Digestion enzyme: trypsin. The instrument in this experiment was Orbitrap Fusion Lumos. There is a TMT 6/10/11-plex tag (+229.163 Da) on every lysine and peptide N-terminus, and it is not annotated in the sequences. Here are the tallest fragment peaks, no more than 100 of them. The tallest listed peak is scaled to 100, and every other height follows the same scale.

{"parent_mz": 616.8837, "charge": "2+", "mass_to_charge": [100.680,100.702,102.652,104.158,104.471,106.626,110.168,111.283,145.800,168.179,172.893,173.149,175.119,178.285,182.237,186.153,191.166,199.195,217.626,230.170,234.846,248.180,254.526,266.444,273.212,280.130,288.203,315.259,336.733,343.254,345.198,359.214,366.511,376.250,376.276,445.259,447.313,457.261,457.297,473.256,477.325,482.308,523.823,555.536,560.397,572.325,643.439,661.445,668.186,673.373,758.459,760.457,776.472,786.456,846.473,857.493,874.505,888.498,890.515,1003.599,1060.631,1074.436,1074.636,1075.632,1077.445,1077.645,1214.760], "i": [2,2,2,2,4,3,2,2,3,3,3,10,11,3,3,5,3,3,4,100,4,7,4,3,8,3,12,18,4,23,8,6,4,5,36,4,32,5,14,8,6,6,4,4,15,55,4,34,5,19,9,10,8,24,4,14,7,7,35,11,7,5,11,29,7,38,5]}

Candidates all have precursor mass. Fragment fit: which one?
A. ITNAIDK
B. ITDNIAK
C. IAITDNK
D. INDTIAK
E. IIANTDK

D; INDTIAK. Compare the matched b and y ions: 4 for A, 8 for B, 4 for C, 12 for D and 4 for E.

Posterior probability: 99%
Fragment annotation: intact tag (230.170), a1 (315.259), b1 (343.254), y1 (376.276), y2 (447.313), b2 (457.297), y3 (560.397), b3 (572.325), y4-H2O (643.439), y4 (661.445), b4 (673.373), y5-H2O (758.459), y5 (776.472), b5 (786.456), b6 (857.493), y6 (890.515)